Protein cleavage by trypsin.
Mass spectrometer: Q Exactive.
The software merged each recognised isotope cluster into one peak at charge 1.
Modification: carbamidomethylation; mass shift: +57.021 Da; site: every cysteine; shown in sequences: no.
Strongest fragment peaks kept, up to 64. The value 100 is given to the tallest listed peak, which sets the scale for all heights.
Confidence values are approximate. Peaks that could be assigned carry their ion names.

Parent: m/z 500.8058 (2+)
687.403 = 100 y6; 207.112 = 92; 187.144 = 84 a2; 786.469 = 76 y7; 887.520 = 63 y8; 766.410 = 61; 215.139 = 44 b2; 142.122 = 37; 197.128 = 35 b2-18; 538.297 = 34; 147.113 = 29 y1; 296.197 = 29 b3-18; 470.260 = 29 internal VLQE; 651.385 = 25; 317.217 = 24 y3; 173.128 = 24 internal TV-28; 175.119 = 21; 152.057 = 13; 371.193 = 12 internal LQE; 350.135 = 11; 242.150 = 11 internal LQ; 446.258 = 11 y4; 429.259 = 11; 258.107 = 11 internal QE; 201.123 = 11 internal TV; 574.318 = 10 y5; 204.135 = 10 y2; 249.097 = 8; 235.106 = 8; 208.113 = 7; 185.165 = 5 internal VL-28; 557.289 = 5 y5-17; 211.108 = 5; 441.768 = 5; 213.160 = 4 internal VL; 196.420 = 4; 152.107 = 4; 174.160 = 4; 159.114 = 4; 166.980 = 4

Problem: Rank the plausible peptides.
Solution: ITVLQEIGK
Estimated probability: 0.99

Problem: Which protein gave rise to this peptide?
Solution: Germline survival defective-1 (gls-1, Q8I4M5), residues 607 to 615.